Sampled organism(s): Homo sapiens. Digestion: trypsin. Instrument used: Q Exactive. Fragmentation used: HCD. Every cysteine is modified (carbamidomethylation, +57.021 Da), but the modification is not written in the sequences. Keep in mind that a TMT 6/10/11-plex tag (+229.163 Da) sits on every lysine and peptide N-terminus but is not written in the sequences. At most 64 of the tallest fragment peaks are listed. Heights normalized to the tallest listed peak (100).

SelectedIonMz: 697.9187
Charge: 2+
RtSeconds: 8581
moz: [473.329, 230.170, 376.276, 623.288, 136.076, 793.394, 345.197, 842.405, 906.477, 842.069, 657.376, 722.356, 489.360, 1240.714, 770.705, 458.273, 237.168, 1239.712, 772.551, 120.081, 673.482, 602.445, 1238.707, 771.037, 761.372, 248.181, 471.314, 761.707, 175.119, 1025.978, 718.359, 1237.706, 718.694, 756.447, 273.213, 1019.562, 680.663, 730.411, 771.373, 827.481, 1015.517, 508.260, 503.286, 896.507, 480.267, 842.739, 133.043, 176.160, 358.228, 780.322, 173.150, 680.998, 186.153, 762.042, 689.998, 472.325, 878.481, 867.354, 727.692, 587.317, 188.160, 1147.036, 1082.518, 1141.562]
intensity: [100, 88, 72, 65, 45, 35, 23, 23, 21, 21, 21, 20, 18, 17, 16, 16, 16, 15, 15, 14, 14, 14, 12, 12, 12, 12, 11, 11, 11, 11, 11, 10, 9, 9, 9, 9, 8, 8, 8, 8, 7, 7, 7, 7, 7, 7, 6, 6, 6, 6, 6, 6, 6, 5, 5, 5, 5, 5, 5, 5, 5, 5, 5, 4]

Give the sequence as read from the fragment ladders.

Neutral precursor mass: 1393.823 Da, from m/z 697.9187 at charge 2+.

For the y series, read from the C-terminus and start from water plus a proton (19.018):
y1 376.276: +357.258 = K(+229.16)
y2 489.360: +113.084 = L/I
y3 602.445: +113.085 = L/I
y4 673.482: +71.037 = A
y5 772.551: +99.069 = V
From the final y ion to the full peptide (MH+): 622.28 = residues left unassigned

b ladder as read from the N-terminus, with a proton (1.007) as the base:
b1 345.197: +344.190 = D with the terminal +229.16
b2 508.260: +163.063 = Y
b3 623.288: +115.028 = D
b4 722.356: +99.068 = V
b5 793.394: +71.038 = A
b6 906.477: +113.083 = L/I
b7 1019.562: +113.085 = L/I
Spacing between the final b ion and MH+ minus water: 357.26 = K(+229.16)

Answer: the peptide is DYDVALIK, with calculated mass 1393.822 Da. The ladders do not distinguish L from I.

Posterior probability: 0.99
Fragment ions: immonium Y 136.076 | tag ion 230.170 | b1 345.197 | y1 376.276 | a2 480.267 | y2 489.360 | b2 508.260 | y3 602.445 | b3 623.288 | y4 673.482 | b4 722.356 | y5 772.551 | b5 793.394 | a6 878.481 | b6 906.477 | b7 1019.562